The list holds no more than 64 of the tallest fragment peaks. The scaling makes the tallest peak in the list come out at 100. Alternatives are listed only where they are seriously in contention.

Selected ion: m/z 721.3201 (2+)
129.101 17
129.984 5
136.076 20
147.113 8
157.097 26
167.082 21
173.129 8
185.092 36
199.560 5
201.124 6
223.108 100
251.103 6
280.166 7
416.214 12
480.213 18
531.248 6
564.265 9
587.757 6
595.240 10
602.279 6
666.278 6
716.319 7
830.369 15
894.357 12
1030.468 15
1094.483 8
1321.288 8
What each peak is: 129.101 is y1-H2O, 136.076 is imm Y, 147.113 is y1, 157.097 is int. PS-CO, 167.082 is int. PS-H2O, 173.129 is int. SL-CO, 185.092 is int. PS, 201.124 is int. SL, 223.108 is a2, 251.103 is b2, 416.214 is y4-CH4SO, 480.213 is y4, 587.757 is y11-NH3 2+, 595.240 is y5, 602.279 is y6-CH4SO, 666.278 is y6, 716.319 is y7-CH4SO, 830.369 is b8-NH3, 894.357 is y8, 1094.483 is y10
Potential peptides:
- SYPSLNNADGM[Oxidation]EK - 99%
Molecular formula: C59H92N16O24S
Monoisotopic mass: 1440.6191 Da
Error: +4.5 ppm
Intensity explained: 86%
Neutral mass: 1440.626 Da

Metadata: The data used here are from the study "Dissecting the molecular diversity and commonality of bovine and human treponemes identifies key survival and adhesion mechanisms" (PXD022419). Recorded for this sample: material: cell pellet. Enzymatic digestion was performed using trypsin. Measurements were performed with Q Exactive as the instrument.